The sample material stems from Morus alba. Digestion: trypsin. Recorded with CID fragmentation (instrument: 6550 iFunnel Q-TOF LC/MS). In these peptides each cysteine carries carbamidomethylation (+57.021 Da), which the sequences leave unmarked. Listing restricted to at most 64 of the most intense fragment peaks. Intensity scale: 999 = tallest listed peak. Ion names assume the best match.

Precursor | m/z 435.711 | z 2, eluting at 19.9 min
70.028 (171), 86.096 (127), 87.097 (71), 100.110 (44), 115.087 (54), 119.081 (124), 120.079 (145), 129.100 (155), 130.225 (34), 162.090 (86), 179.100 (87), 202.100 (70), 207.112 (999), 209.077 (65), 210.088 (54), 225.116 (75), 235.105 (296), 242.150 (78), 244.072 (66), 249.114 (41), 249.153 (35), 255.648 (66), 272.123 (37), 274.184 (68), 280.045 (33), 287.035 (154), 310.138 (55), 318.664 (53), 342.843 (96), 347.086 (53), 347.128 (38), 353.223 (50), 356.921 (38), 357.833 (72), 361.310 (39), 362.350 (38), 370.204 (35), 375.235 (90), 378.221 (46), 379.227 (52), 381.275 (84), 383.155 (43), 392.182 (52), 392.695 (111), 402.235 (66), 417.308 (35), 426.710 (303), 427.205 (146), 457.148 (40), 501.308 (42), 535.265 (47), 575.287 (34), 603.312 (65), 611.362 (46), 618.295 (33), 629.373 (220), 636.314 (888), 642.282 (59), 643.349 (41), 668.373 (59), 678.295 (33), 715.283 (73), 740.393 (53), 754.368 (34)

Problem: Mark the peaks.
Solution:
a2 207.112
y5 636.314
precursor-H2O++ 426.710
b2 235.105
precursor-NH3++ 427.205
immonium F 120.079
y3 375.235
y2 274.184
y5++ 318.664
y4 535.265
b6-H2O 678.295
y5-H2O 618.295

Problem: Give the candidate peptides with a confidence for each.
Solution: SFTCTVR
Confidence: 85%
Close rivals: nothing close

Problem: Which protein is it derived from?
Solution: Aconitate hydratase (L484_001993, W9RLC6, Morus notabilis), residues 906 to 912.